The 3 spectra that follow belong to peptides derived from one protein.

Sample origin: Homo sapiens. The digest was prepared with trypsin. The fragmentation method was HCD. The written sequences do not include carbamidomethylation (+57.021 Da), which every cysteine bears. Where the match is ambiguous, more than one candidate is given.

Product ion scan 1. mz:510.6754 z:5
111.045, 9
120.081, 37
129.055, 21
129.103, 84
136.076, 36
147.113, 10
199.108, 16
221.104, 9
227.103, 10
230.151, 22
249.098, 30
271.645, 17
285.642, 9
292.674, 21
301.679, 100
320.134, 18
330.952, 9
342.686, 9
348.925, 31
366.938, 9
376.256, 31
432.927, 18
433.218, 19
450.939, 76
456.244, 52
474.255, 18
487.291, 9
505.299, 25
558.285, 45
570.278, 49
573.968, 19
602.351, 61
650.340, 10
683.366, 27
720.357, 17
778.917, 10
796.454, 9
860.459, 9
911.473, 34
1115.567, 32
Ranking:
- [Gln->pyro-Glu]-QHAIHIIDFGLAKEYIDPETKK (high, 99%)
Assigned peaks:
- 120.081: imm. F
- 129.103: y(1)-H2O
- 136.076: imm. Y
- 147.113: y(1)
- 199.108: int PE-CO
- 221.104: a(2)
- 227.103: int PE
- 230.151: int TK
- 249.098: b(2)
- 285.642: b(5)²⁺
- 292.674: y(5)-H2O²⁺
- 301.679: y(5)²⁺
- 320.134: b(3)
- 376.256: y(3)
- 433.218: b(4)
- 456.244: b(8)²⁺
- 487.291: y(4)-H2O
- 505.299: y(4)
- 558.285: b(10)²⁺
- 570.278: b(5)
- 573.968: b(15)³⁺
- 602.351: y(5)
- 650.340: b(12)²⁺
- 683.366: b(6)
- 778.917: b(14)²⁺
- 796.454: b(7)
- 860.459: b(15)²⁺
- 911.473: b(8)
- 1115.567: b(10)

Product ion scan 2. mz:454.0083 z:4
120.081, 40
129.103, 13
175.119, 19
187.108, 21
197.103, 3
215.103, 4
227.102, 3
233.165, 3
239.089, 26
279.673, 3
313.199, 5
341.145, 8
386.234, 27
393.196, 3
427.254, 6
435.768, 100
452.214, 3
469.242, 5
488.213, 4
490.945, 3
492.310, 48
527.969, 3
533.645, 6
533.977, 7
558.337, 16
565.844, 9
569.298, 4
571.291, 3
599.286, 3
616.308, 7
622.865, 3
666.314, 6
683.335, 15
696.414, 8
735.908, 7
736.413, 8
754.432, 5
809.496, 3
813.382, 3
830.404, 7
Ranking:
- DVKPENFLVGRPGTKR (high, 99%)
Assigned peaks:
- 120.081: imm. F
- 175.119: y(1)
- 187.108: a(2)
- 215.103: b(2)
- 227.102: int PE
- 279.673: y(5)²⁺
- 313.199: int VGR
- 341.145: int PEN
- 386.234: y(7)²⁺
- 427.254: y(8)-NH3²⁺
- 435.768: y(8)²⁺
- 469.242: int KPEN
- 488.213: int PENF
- 490.945: y(13)³⁺
- 492.310: y(9)²⁺
- 533.645: y(14)³⁺
- 533.977: y(14)³⁺ 13C
- 558.337: y(5)
- 565.844: y(10)²⁺
- 569.298: b(5)
- 622.865: y(11)²⁺
- 666.314: b(6)-NH3
- 683.335: b(6)
- 735.908: y(13)²⁺
- 736.413: y(13)²⁺ 13C
- 754.432: y(7)-NH3
- 813.382: b(7)-NH3
- 830.404: b(7)

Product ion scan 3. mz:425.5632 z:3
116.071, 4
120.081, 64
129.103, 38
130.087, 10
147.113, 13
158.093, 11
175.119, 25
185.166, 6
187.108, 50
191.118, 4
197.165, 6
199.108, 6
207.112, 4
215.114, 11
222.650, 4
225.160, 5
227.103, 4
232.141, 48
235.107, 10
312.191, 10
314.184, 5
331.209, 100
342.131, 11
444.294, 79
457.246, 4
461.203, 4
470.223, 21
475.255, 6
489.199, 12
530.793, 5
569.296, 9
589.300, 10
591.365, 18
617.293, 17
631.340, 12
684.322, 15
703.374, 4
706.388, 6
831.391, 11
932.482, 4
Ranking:
- DVKPEN[Deamidated]FLVGR (high, 99%)
Assigned peaks:
- 120.081: imm. F
- 158.093: y(1)-NH3
- 175.119: y(1)
- 187.108: a(2)
- 199.108: int PE-CO
- 215.114: y(2)-NH3
- 222.650: y(4)²⁺
- 227.103: int PE
- 232.141: y(2)
- 314.184: y(3)-NH3
- 331.209: y(3)
- 342.131: int PEN[Deamidated]
- 444.294: y(4)
- 470.223: int KPEN[Deamidated]
- 475.255: int N[Deamidated]FLV
- 489.199: int PEN[Deamidated]F
- 530.793: y(9)²⁺
- 569.296: b(5)
- 591.365: y(5)
- 684.322: b(6)
- 706.388: y(6)
- 831.391: b(7)
- 932.482: y(8)

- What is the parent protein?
  Casein kinase I isoform gamma-2 (CSNK1G2, P78368).

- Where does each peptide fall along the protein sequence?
  DVKPENFLVGR (165-175), DVKPENFLVGRPGTKR (165-180), QHAIHIIDFGLAKEYIDPETKK (181-202).

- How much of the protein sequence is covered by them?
  In residues: 38 of 415, or 9%.